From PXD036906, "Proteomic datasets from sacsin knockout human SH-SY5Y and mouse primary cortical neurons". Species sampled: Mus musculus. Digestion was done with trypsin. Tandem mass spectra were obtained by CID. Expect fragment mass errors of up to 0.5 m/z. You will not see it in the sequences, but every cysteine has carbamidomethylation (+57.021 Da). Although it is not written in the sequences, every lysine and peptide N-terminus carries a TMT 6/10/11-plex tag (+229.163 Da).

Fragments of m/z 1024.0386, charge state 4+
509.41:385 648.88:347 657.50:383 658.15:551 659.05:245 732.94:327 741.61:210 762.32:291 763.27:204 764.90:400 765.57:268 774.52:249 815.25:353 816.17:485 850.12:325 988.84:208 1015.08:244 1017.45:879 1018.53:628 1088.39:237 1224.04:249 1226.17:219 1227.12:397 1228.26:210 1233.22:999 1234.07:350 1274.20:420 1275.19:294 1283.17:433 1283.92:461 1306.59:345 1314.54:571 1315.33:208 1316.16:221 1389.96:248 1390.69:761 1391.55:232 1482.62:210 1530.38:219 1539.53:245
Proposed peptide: VLLDDVNDNSPAFPAPEDTVLLPQNTAPGTPIYTLR [0.60] / none of these [0.40]
Peaks accounted for:
509.41,y9^2
762.32,y6
764.90,y14^2
1017.45,y9
1018.53,y9 isotope
1088.39,y10
1224.04,y23-NH3^2 or y23-H2O^2
1227.12,b21^2
1274.20,b22-H2O^2
1283.17,b22^2
1306.59,y24^2
1314.54,b10
1390.69,y26^2
1482.62,b12